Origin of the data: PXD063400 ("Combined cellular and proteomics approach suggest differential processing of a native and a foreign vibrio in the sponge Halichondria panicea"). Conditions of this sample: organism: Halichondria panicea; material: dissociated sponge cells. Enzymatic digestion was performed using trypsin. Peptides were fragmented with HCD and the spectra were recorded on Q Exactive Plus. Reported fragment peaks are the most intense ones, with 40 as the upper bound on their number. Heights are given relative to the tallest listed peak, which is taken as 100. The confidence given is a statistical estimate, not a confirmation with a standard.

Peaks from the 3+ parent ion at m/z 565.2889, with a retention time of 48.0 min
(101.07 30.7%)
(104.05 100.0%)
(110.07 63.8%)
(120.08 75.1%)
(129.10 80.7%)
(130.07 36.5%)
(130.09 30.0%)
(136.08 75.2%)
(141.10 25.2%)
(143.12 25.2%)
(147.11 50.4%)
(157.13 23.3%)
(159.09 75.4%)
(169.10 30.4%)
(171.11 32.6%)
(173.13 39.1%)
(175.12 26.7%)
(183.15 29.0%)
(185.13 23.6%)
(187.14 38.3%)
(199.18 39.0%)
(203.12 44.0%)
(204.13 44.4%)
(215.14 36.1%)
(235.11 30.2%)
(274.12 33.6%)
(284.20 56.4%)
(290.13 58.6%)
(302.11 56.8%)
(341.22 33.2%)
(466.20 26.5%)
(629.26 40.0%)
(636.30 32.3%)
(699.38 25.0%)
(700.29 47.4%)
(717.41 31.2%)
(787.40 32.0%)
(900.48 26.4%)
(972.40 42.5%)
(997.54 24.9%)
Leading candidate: IINEPTAAAIAYGM(+15.99)DK (prob. 0.90)
Modified residues: oxidation on M14
Molecular formula: C74H120N18O25S
Bond coverage: 4 of 15
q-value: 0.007
Stretches of unproven order: I1-N3, E4-A11, G13-D15
Peak assignments:
104.05 Imm-M
129.10 y1-H2O
130.09 y1-NH3
136.08 Imm-Y
147.11 y1
199.18 a2
341.22 b3
466.20 y4
629.26 y5
636.30 y6-CH4SO